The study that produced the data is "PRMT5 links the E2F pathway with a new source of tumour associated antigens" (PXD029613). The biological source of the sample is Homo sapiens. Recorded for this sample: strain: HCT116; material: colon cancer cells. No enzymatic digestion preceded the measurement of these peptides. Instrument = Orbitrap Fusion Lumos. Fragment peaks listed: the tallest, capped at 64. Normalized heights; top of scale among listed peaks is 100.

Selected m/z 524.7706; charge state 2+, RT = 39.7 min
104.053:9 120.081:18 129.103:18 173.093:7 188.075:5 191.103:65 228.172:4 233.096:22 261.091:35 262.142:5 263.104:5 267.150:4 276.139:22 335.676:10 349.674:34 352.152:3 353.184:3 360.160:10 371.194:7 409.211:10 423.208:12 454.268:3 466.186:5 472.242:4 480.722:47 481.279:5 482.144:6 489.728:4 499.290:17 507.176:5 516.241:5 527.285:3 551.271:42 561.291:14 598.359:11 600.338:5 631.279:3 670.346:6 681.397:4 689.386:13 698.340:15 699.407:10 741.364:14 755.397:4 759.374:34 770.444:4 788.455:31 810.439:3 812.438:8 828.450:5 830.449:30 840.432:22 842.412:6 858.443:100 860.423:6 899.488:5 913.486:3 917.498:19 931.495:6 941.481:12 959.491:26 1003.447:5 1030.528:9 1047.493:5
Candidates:
* MEVKPSSVTA - 99%
PTMs: none | Formula: C44H77N11O16S | Theoretical neutral mass: 1047.5270 Da | Matched intensity: 56% | Bonds covered: 7 of 9 | Source protein: Protein BTG3 (BTG3, Q14201) | Location: 157-166 | Protein's organism: Homo sapiens | Measured neutral mass: 1047.527 Da
Interpreted peaks: b8+ at 858.44; y2+ at 191.10; b2+ at 261.09; b7+ at 759.37; y8+ at 788.46; a8+ at 830.45; b9+ at 959.49; a2+ at 233.10; b8-H2O+ at 840.43; y9+ at 917.50; b7-H2O+ at 741.36; y6+ at 561.29; y7+ at 689.39; b9-H2O+ at 941.48; b3+ at 360.16; imm(M) at 104.05; y2-H2O+ at 173.09; int. PSSV at 371.19; a9+ at 931.50; y9-H2O+ at 899.49; y8-H2O+ at 770.44; int. PSSVT at 472.24; int. VK at 228.17; int. EVKP at 454.27